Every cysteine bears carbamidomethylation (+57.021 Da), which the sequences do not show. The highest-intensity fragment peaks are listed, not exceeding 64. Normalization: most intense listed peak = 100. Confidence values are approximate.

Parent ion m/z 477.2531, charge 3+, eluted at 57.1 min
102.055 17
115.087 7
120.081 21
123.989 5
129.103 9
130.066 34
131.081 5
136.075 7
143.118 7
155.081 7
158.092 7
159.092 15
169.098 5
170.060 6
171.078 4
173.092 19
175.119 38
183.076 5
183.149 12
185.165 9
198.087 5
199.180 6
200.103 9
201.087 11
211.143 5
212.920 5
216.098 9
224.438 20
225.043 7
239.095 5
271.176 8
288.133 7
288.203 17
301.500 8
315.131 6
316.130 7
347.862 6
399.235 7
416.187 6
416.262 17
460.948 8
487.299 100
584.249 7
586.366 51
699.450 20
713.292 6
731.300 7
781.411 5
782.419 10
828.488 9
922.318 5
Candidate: AENTWELVAQLR
ID confidence: 99%
Modifications: none
Calculated monoisotopic mass: 1428.7361 Da
Error: +0.9 ppm
Matched intensity: 63%
Cleavages seen: 9 of 11
Neutral mass: 1428.737 Da
Stretches of unproven order: A1-E2, T4-W5
Fragment matches: y1 +R = 175.12, y2 +L = 288.20, y3 +Q = 416.26, y4 +A = 487.30, y5 +V = 586.37, y6 +L = 699.45, y7 +E = 828.49, b2 +AE = 201.09, b3 +N = 315.13, b6 +TWE = 731.30, y1-17 = 158.09, y2-17 = 271.18, y3-17 = 399.24, b2-18 = 183.08, b5-18 = 584.25, b6-18 = 713.29, a2 = 173.09, NT-18 internal = 198.09, AQ internal = 200.10, NT internal = 216.10, TW internal = 288.13, WE internal = 316.13, imm(E) = 102.06, imm(W) = 159.09

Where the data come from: In terms of species, the sample is from Streptomyces peucetius subsp. caesius. Digestion protease: trypsin. Spectra were recorded on Q Exactive HF using HCD fragmentation.